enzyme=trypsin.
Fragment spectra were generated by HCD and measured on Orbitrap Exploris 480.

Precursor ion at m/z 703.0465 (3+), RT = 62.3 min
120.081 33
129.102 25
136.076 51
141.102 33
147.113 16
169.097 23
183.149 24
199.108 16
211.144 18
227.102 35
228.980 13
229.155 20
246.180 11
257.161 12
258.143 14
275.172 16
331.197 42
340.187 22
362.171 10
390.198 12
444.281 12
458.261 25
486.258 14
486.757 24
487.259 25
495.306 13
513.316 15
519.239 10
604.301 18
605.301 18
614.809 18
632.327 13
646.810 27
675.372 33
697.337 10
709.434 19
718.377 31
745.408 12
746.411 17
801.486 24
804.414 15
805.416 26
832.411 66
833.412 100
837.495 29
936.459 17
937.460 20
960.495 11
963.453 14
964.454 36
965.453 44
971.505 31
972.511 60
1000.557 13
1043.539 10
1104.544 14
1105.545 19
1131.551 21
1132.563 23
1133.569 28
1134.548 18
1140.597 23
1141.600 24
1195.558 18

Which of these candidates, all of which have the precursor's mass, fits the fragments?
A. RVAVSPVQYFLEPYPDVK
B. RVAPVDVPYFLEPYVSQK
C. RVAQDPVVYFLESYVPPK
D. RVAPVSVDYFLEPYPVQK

Candidate A.

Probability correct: 0.99
Fragment ions: 136.076 (imm(Y)), 120.081 (b2-NH3^2+), 718.377 (y6), 837.495 (b8), 487.259 (int(FLEP)), 458.261 (y4), 129.102 (y1-H2O), 340.187 (int(LEP)), 229.155 (y2-NH3), 709.434 (b7), 604.301 (y5-NH3), 147.113 (y1), 513.316 (b5), 258.143 (int(AVS)), 495.306 (b5-H2O), 1000.557 (b9), 257.161 (b5^2+), 960.495 (y8), 246.180 (y2)